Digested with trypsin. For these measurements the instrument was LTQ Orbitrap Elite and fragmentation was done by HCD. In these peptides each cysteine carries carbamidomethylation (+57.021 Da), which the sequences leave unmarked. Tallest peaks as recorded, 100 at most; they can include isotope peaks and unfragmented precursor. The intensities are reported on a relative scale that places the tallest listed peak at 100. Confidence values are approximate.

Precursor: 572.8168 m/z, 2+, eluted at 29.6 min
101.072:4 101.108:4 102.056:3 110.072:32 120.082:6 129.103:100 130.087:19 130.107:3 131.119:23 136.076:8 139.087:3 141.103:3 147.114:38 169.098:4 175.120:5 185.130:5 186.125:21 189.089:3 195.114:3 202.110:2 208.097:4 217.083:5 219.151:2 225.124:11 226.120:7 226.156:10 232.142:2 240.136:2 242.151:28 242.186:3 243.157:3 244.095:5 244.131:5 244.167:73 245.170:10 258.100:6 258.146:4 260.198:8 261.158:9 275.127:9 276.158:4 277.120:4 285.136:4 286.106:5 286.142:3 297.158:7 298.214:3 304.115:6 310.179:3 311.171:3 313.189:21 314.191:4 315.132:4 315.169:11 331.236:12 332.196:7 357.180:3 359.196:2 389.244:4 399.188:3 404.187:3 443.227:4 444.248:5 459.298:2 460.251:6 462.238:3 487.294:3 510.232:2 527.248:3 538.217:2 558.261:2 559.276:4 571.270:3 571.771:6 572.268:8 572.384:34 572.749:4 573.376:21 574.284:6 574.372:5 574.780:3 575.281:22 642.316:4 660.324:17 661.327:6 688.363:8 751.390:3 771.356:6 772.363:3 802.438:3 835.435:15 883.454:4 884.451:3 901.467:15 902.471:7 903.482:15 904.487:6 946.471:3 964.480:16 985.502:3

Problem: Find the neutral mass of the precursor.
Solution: Multiplying (m/z − 1.00728) by 2 gives a neutral mass of 1143.619 Da.

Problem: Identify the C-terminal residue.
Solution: Lysine, written K.

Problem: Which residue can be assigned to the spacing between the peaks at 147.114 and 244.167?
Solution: A residue mass of 97.053, that of proline (P), matches the observed gap of 97.053.

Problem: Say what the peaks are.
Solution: 147.11 [y1]; 244.17 [y2]; 359.20 [y3]; 487.29 [y4]; 802.44 [y7]; 903.48 [y8]; 242.15 [b2]; 901.47 [b8]; 129.10 [y1-H2O]; 130.09 [y1-NH3]; 226.16 [y2-H2O]; 225.12 [b2-NH3]; 527.25 [b5-H2O]; 883.45 [b8-H2O]; 286.11 [internal TDS-H2O]; 304.12 [internal TDS]; 444.25 [internal DSIK]; 101.07 [Imm-Q]; 101.11 [Imm-K]; 130.11 [y1-H2O 13C]; 243.16 [b2 13C]; 245.17 [y2 13C]; 884.45 [b8-H2O 13C]; 902.47 [b8 13C]; 904.49 [y8 13C]

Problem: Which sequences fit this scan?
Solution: LQTDSIKDPK
Reliability: high

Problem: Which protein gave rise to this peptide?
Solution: Mitochondrial thiamine pyrophosphate carrier 1 (YMC1, Q59WC2), residues 240 to 249.

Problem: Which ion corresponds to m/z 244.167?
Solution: The peak at m/z 244.167 is assigned to y2, which represents the last 2 residues (PK), charge 1+.

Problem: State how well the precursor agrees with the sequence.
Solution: That is an error of +4.8 ppm, since the calculated m/z is 572.8141.

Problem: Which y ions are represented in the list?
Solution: y1, y2, y3, y4, y7 and y8.